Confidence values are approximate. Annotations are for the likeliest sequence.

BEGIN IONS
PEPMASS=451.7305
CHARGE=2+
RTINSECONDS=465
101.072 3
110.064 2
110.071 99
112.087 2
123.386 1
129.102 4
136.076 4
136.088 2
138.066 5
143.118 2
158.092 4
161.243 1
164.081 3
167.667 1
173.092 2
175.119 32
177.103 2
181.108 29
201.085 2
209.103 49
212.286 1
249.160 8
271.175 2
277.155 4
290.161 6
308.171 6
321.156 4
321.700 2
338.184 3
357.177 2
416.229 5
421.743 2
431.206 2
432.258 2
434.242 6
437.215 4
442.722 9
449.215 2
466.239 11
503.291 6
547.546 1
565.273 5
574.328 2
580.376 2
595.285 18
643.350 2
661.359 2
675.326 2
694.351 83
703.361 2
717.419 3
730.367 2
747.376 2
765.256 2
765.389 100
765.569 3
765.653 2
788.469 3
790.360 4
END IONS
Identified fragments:
175.119	y1 +R
338.184	y2 +Y
466.239	y3 +Q
595.285	y4 +E
694.351	y5 +V
765.389	y6 +A
209.103	b2 +HA
308.171	b3 +V
437.215	b4 +E
565.273	b5 +Q
158.092	y1-NH3
321.156	y2-NH3
449.215	y3-NH3
747.376	y6-H2O
290.161	b3-H2O
181.108	a2
442.722	precursor-H2O++
357.177	int. VEQ
101.072	imm(Q)
110.071	imm(H)
112.087	imm(R-NH3)
136.076	imm(Y)
Candidate: HAVEQYR
Confidence: near certain, 99%
Other candidates: n/a
PTMs: none; Chemical formula: C39H59N13O12; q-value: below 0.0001; Protein: Leucine--tRNA ligase (leuS, B2UM29); Protein positions: 311-317; Organism: Akkermansia muciniphila; Neutral mass: 901.446 Da

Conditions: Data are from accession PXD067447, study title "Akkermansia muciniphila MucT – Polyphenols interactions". The analysed material came from Akkermansia muciniphila ATCC BAA-835. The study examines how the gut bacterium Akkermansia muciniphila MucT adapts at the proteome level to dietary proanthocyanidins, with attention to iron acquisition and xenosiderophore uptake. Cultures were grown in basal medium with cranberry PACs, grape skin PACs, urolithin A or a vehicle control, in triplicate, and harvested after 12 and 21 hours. Experimental condition: strain: MucT (ATCC BAA-835); material: cells; medium: basal medium; treatment: vehicle control; time: 21 h. Enzyme: trypsin. Acquired on Orbitrap Exploris 480 with HCD.